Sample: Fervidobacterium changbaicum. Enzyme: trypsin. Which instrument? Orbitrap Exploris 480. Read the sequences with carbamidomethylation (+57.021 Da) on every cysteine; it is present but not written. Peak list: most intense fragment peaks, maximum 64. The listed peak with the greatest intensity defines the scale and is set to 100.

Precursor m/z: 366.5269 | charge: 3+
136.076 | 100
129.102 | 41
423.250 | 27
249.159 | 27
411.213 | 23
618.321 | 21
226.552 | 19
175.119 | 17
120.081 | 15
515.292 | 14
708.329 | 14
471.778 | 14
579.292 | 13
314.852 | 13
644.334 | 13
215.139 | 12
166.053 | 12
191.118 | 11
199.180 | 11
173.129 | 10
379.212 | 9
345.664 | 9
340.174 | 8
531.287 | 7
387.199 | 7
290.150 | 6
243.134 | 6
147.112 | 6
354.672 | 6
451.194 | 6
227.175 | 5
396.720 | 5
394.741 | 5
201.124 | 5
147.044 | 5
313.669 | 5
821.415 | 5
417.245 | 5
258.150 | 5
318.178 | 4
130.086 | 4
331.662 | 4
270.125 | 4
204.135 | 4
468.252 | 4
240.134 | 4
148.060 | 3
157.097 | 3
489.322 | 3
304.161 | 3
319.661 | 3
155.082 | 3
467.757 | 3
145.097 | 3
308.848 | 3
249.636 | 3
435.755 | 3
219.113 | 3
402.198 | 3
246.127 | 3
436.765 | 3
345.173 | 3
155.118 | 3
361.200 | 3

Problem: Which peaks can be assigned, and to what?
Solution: {"y1 +R": 175.12, "y2 +E": 304.16, "y3 +M[+15.9949]": 451.19, "y4 +K": 579.29, "y4++": 290.15, "y5 +E": 708.33, "y5++": 354.67, "y6 +L": 821.42, "y6++": 411.21, "y7++ +I": 467.76, "y3-CH4SO": 387.20, "y4-CH4SO": 515.29, "y4-CH4SO++": 258.15, "y5-CH4SO": 644.33, "y5-H2O++": 345.66, "y6-CH4SO++": 379.21, "y7-CH4SO++": 435.76, "a2": 249.16, "Y immonium": 136.08}

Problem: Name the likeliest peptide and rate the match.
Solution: YILEKM[+15.9949]ER
Confidence: 99%

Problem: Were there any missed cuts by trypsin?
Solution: The number of missed sites is 1: after K5.